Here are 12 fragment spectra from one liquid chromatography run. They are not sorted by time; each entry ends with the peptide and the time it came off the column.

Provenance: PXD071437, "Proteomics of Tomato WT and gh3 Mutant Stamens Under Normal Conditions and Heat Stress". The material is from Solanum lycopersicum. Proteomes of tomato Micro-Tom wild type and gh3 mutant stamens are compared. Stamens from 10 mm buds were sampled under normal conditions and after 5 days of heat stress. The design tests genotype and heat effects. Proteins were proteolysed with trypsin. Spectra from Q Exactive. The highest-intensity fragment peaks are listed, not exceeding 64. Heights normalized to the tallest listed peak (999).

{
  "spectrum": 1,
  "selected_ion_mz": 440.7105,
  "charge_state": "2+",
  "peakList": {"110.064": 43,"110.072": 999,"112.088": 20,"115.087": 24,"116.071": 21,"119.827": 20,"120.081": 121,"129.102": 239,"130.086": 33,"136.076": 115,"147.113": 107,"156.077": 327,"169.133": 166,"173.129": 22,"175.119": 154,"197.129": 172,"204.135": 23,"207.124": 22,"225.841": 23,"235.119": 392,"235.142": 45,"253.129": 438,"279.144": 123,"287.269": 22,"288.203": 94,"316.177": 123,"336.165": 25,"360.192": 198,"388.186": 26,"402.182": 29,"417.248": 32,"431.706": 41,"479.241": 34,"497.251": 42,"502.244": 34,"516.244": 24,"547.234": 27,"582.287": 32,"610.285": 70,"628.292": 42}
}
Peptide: HPVYMPH 95%
Fragment matches: imm H = 110.07, imm Y = 136.08, y1 = 156.08, internal PV-CO = 169.13, internal PV = 197.13, a2 = 207.12, b2 = 235.12, y2 = 253.13, b3-H2O = 316.18, internal PVY = 360.19, precursor-H2O++ = 431.71, b4-H2O = 479.24, b4 = 497.25, y4 = 547.23, b5-H2O = 610.29, b5 = 628.29
tR = 31.9 min

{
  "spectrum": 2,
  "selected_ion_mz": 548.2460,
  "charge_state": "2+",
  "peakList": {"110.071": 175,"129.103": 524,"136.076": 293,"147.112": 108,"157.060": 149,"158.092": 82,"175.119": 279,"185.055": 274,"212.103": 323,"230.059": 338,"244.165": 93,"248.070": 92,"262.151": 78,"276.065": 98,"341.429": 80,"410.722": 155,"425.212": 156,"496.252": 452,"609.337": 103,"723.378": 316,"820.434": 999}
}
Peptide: C[Carbamidomethyl]DPNIAYSR 99%
Fragment matches: imm Y = 136.08, y1-NH3 = 158.09, y1 = 175.12, internal PN = 212.10, a2 = 248.07, y2 = 262.15, b2 = 276.07, y7++ = 410.72, y3 = 425.21, y4 = 496.25, y5 = 609.34, y6 = 723.38, y7 = 820.43
tR = 33.7 min

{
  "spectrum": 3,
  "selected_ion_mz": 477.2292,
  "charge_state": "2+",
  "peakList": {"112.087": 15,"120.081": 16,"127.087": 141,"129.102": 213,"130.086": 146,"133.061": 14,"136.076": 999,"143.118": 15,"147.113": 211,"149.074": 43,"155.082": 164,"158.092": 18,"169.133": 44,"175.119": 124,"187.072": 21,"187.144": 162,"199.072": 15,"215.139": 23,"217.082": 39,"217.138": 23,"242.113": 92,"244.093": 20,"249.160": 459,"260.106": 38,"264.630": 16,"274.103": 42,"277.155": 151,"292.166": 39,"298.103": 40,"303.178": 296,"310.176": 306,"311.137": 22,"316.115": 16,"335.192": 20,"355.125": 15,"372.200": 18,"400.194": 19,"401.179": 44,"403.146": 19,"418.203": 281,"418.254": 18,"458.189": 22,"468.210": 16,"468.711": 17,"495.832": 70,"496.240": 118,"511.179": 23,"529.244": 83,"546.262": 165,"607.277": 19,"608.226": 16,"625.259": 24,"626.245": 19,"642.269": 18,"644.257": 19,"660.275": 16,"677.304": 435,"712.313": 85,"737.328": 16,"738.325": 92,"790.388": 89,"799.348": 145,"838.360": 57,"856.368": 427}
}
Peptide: YLMQN[Deamidated]GAR 99%
Fragment matches: imm R-NH3 = 112.09, imm Y = 136.08, y1-NH3 = 158.09, y1 = 175.12, internal QN[Deamidated] = 244.09, a2 = 249.16, internal MQ = 260.11, b2 = 277.16, y3 = 303.18, y4-H2O = 400.19, y4-NH3 = 401.18, y4 = 418.20, precursor-NH3++ = 468.71, y5 = 546.26, y6-NH3 = 660.28, y6 = 677.30, y7 = 790.39
tR = 34.8 min

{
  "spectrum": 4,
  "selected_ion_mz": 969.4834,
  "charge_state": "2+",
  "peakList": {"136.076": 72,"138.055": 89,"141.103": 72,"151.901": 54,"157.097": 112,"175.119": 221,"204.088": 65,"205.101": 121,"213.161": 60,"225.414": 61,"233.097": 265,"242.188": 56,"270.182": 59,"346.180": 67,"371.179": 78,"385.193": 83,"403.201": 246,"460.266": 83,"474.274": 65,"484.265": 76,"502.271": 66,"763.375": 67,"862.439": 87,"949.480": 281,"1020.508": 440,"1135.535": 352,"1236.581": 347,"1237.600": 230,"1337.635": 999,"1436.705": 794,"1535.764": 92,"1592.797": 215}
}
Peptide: TMLGVVTTDASVTSDVWR 99%
Fragment matches: internal GV = 157.10, y1 = 175.12, a2 = 205.10, b2 = 233.10, internal LGV = 270.18, b3 = 346.18, b4-H2O = 385.19, b4 = 403.20, y3 = 460.27, a5 = 474.27, b5-H2O = 484.27, b5 = 502.27, y6 = 763.38, y7 = 862.44, y8 = 949.48, y9 = 1020.51, y10 = 1135.54, y11 = 1236.58, y12 = 1337.64, y13 = 1436.71, y14 = 1535.76, y15 = 1592.80
tR = 85.6 min

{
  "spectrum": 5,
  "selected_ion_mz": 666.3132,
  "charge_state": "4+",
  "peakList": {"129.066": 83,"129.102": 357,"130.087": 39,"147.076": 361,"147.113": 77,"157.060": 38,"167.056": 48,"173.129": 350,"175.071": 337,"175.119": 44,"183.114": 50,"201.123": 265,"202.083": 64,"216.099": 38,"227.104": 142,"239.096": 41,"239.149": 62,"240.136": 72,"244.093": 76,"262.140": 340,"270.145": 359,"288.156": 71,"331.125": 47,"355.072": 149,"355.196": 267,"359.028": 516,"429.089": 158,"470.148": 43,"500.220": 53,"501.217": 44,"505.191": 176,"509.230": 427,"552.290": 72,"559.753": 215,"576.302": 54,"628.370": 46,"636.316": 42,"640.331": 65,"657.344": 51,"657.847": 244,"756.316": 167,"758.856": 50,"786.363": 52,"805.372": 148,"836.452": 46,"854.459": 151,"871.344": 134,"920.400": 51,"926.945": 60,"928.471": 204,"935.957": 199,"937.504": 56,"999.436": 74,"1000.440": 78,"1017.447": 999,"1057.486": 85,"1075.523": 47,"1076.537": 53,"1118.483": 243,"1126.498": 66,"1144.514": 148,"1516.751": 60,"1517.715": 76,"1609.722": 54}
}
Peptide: SSISSSNEPEKPTSITPDNDKADDK 99%
Fragment matches: y1-H2O = 129.10, y1-NH3 = 130.09, a2 = 147.08, y1 = 147.11, b2-H2O = 157.06, internal SI-CO = 173.13, b2 = 175.07, internal SI-H2O = 183.11, internal SI = 201.12, internal SN = 202.08, internal NE-CO = 216.10, internal EP = 227.10, internal NE = 244.09, y2 = 262.14, b3-H2O = 270.15, b3 = 288.16, internal SNE = 331.13, internal PEK = 355.20, y9-H2O++ = 500.22, y9++ = 509.23, y10++ = 559.75, y5 = 576.30, internal PEKPTS = 640.33, y14++ = 758.86, y7 = 805.37, y8 = 920.40, y17-H2O++ = 926.95, y17++ = 935.96, y9-H2O = 999.44, b10-H2O = 1000.44, y9 = 1017.45, y19++ = 1057.49, y10 = 1118.48, y21++ = 1144.51
tR = 34.6 min

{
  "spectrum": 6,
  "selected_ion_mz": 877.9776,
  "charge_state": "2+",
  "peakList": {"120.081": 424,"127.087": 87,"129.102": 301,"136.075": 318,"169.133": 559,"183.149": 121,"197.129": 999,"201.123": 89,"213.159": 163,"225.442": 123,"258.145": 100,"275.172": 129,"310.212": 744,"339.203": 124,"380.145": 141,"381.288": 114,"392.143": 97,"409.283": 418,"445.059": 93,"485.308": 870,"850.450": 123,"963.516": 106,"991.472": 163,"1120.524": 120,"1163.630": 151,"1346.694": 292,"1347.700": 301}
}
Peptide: PVLVLIEDDEFPIQK 90%
Fragment matches: imm F = 120.08, y1-H2O = 129.10, a2 = 169.13, b2 = 197.13, internal VL = 213.16, y2-NH3 = 258.15, y2 = 275.17, b3 = 310.21, internal PIQ = 339.20, a4 = 381.29, internal DEF = 392.14, b4 = 409.28, y4 = 485.31, y8 = 991.47, y9 = 1120.52, y11 = 1346.69, y11 isotope = 1347.70
tR = 92.7 min

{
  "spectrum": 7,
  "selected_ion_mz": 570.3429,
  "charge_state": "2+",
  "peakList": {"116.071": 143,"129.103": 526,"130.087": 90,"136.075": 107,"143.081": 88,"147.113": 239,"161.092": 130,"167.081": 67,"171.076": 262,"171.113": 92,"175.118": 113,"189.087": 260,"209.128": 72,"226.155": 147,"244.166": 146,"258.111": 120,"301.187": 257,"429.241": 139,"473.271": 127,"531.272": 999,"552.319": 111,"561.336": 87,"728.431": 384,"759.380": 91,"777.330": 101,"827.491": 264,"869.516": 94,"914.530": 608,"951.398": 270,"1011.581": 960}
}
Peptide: KPSVSVIQGPK 99%
Fragment matches: y1-H2O = 129.10, y1-NH3 = 130.09, y1 = 147.11, b2-NH3 = 209.13, b2 = 226.16, y2 = 244.17, y3 = 301.19, y4 = 429.24, precursor-H2O++ = 561.34, y7 = 728.43, y8 = 827.49, y9 = 914.53, y10 = 1011.58
tR = 35.7 min

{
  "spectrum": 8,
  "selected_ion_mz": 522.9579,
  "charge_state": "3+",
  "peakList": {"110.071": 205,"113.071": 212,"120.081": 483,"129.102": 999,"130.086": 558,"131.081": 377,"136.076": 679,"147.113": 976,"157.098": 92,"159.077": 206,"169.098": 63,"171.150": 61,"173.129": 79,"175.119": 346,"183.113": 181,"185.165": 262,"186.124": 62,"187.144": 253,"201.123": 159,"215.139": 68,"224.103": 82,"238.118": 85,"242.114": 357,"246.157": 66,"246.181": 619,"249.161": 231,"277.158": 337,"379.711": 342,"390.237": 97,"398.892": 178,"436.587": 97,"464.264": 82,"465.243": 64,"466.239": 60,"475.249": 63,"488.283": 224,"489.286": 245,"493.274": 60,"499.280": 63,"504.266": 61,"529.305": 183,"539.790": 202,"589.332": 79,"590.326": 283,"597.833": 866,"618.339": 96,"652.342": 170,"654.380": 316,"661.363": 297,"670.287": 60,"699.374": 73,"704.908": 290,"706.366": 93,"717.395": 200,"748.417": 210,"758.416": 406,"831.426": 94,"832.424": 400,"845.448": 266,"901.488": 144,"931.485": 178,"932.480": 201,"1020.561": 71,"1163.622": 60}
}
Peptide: ASTIHRPSVEVGSVK 99%
Fragment matches: imm H = 110.07, y1-H2O = 129.10, y1-NH3 = 130.09, a2 = 131.08, y1 = 147.11, internal VG = 157.10, b2 = 159.08, internal TI-CO = 187.14, internal TI = 215.14, b3-H2O = 242.11, y2 = 246.18, y4 = 390.24, y12+++ = 436.59, y14+++ = 499.28, y10++ = 529.31, b10++ = 539.79, b11++ = 589.33, y11++ = 597.83, y6 = 618.34, b13-H2O++ = 652.34, y12++ = 654.38, y13++ = 704.91, y14++ = 748.42, y9 = 901.49, b9-NH3 = 932.48
tR = 37.1 min

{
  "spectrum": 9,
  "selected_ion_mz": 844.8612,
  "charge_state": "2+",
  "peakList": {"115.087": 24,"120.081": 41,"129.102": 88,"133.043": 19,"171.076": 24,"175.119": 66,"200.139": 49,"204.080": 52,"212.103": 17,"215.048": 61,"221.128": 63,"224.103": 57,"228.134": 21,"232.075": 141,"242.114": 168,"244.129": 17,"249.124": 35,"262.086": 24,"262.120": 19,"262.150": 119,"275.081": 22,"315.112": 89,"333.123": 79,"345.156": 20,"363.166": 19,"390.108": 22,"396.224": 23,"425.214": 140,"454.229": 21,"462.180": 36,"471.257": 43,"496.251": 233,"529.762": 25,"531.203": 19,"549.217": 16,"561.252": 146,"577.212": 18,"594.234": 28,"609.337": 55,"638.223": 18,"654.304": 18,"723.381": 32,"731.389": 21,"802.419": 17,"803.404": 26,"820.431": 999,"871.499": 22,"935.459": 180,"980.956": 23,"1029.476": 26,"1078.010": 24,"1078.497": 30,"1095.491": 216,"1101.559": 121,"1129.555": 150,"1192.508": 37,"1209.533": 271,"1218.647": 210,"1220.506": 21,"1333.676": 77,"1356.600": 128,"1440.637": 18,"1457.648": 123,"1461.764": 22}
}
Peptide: AC[Carbamidomethyl]TFNC[Carbamidomethyl]DPNIAYSR 99%
Fragment matches: imm F = 120.08, imm C(cam) = 133.04, y1 = 175.12, internal NI-CO = 200.14, a2 = 204.08, internal PN = 212.10, internal TF-CO = 221.13, internal NI = 228.13, b2 = 232.08, internal TF = 249.12, internal C[Carbamidomethyl]T = 262.09, internal FN = 262.12, y2 = 262.15, internal NC[Carbamidomethyl] = 275.08, b3-H2O = 315.11, b3 = 333.12, internal TFN-H2O = 345.16, internal TFN = 363.17, internal NC[Carbamidomethyl]D = 390.11, internal PNIA = 396.22, y3 = 425.21, b4-H2O = 462.18, y4 = 496.25, b5-NH3 = 577.21, b5 = 594.23, y5 = 609.34, y6 = 723.38, y7-H2O = 802.42, y7-NH3 = 803.40, y7 = 820.43, y8 = 935.46, y9 = 1095.49, y10-NH3 = 1192.51, y10 = 1209.53, y11 = 1356.60, y12 = 1457.65
tR = 51.0 min

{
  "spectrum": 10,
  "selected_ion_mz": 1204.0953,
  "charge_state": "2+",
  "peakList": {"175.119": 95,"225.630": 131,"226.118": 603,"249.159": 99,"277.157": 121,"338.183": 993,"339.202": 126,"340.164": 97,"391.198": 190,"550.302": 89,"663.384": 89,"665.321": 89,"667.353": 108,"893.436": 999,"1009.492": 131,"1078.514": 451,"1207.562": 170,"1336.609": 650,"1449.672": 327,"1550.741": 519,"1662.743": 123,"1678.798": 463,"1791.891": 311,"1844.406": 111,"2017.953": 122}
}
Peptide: IYNPQIQTIEEGQPETLDYR 99%
Fragment matches: y1 = 175.12, internal PQ = 226.12, a2 = 249.16, b2 = 277.16, y2 = 338.18, internal PQI = 339.20, internal NPQ = 340.16, b3 = 391.20, y5 = 667.35, y7 = 893.44, y9 = 1078.51, y10 = 1207.56, y11 = 1336.61, y12 = 1449.67, y13 = 1550.74, y14 = 1678.80, y15 = 1791.89
tR = 69.0 min

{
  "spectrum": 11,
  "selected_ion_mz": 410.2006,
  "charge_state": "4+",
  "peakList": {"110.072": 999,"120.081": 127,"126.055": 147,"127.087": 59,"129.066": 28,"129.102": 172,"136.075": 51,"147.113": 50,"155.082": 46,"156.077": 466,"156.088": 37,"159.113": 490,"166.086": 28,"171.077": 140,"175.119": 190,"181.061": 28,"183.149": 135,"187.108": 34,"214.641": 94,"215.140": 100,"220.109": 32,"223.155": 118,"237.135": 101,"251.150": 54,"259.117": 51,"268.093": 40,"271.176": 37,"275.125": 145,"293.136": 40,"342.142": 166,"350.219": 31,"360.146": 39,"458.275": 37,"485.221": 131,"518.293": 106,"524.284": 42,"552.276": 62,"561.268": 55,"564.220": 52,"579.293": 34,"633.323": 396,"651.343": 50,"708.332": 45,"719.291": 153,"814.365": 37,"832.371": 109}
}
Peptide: QSSGPIVHISDSHHH 99%
Fragment matches: imm H = 110.07, internal GP-CO = 127.09, internal GP = 155.08, y1 = 156.08, internal HI-CO = 223.16, internal VH = 237.14, internal HI = 251.15, y4++ = 259.12, y2-H2O = 275.13, y2 = 293.14, b4-H2O = 342.14, internal IVH = 350.22, y8++ = 485.22, b6-H2O = 552.28, b7-H2O = 651.34, y6 = 719.29, y7-H2O = 814.37, y7 = 832.37
tR = 29.0 min

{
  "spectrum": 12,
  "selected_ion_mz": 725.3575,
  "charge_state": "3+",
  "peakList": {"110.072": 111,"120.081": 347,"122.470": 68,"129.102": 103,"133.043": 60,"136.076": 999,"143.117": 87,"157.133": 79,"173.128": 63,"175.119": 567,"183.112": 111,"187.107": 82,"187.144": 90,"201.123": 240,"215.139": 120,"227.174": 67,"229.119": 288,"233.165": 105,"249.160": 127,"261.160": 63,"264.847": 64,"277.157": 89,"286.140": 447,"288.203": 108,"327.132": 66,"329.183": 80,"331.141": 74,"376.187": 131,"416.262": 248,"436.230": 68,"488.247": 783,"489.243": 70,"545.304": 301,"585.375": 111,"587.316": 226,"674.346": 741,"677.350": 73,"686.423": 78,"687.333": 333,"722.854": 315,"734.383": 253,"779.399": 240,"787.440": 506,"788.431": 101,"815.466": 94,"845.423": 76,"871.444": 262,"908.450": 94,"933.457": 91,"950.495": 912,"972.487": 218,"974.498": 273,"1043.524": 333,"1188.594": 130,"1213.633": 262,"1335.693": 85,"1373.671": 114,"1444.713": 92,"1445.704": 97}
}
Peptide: LDGAEMLAC[Carbamidomethyl]GLATHFVPSER 90%
Fragment matches: imm H = 110.07, imm F = 120.08, imm C(cam) = 133.04, y1 = 175.12, a2 = 201.12, b2 = 229.12, b3 = 286.14, y7++ = 436.23, y4 = 488.25, y5 = 587.32, y12++ = 687.33, y13++ = 722.85, y6 = 734.38, y14++ = 779.40, y7 = 871.44, y8 = 972.49, y9 = 1043.52, y11 = 1213.63, y12 = 1373.67, y13 = 1444.71, y13 isotope = 1445.70
tR = 89.8 min